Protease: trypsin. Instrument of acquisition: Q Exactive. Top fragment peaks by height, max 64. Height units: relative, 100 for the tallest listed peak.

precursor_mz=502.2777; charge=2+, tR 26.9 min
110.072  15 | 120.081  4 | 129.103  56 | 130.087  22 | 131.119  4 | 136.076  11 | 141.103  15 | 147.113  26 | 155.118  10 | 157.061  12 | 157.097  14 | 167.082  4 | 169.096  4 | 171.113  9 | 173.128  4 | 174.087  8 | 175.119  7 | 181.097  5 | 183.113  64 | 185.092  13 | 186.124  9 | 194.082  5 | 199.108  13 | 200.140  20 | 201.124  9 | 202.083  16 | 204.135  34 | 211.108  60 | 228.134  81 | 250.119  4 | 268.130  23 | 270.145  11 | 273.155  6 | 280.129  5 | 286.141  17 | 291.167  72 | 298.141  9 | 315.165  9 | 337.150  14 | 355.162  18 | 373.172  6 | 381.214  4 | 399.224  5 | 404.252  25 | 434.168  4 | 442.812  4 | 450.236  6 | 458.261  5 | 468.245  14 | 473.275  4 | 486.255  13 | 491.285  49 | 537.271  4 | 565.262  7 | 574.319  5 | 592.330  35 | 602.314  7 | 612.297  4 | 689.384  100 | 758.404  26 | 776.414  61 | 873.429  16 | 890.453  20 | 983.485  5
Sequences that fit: {"LNSPTSLSGK": "99%"}
Modifications: none
Elemental formula: C42H74N12O16
Calculated monoisotopic mass: 1002.5346 Da
Error: +6.2 ppm
Protein match: Lipoprotein (FUT82_16435, A0A0B7GYT7)
Residues: 65-74
Neutral mass: 1002.541 Da
Order not shown by the fragments: none
Peak labels: 147.113 y1, 204.135 y2, 291.167 y3, 404.252 y4, 491.285 y5, 592.330 y6, 689.384 y7, 776.414 y8, 890.453 y9, 228.134 b2, 315.165 b3, 129.103 y1-H2O, 130.087 y1-NH3, 186.124 y2-H2O, 273.155 y3-H2O, 473.275 y5-H2O, 574.319 y6-H2O, 758.404 y8-H2O, 873.429 y9-NH3, 211.108 b2-NH3, 298.141 b3-NH3, 200.140 a2, 157.097 internal-SP-CO, 167.082 internal-SP-H2O, 171.113 internal-PT-CO, 173.128 internal-SL-CO, 174.087 internal-NS-CO, 181.097 internal-PT-H2O, 183.113 internal-SL-H2O, 185.092 internal-SP, 199.108 internal-PT, 201.124 internal-SL, 202.083 internal-NS, 268.130 internal-SPT-H2O, 286.141 internal-SPT, 373.172 internal-SPTS, 399.224 internal-PTSL, 486.255 internal-PTSLS